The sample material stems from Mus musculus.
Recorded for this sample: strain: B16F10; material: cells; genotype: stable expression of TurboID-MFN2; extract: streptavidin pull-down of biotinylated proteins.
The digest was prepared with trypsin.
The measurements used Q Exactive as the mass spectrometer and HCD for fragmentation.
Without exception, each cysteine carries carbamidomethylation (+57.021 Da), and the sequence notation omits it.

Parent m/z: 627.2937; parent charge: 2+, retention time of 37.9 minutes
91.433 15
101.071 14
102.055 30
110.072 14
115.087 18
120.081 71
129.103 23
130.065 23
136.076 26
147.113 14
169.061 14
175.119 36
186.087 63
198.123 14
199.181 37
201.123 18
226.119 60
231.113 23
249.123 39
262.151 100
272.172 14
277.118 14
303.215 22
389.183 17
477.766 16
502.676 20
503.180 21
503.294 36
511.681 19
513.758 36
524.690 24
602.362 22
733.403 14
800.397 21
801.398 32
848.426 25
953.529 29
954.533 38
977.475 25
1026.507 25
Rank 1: EFEDMVAEKR [99%]
Modified residues: none | Elemental formula: C53H84N14O19S | Calculated mass: 1252.5758 Da | Precursor error: -2.3 ppm | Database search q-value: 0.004 | Termini: one end was not made by the enzyme | Order not shown by the fragments: E1-F2, A7-E8
Annotation:
91.433 15 unknown
101.071 14 unknown
102.055 30 a1
110.072 14 unknown
115.087 18 unknown
120.081 71 imm(F)
129.103 23 unknown
130.065 23 unknown
136.076 26 unknown
147.113 14 unknown
169.061 14 unknown
175.119 36 y1
186.087 63 unknown
198.123 14 unknown
199.181 37 unknown
201.123 18 unknown
226.119 60 unknown
231.113 23 unknown
249.123 39 a2
262.151 100 unknown
272.172 14 unknown
277.118 14 b2
303.215 22 y2
389.183 17 unknown
477.766 16 unknown
502.676 20 unknown
503.180 21 b4-H2O
503.294 36 y4
511.681 19 unknown
513.758 36 unknown
524.690 24 unknown
602.362 22 y5
733.403 14 y6
800.397 21 unknown
801.398 32 unknown
848.426 25 y7
953.529 29 unknown
954.533 38 unknown
977.475 25 y8
1026.507 25 unknown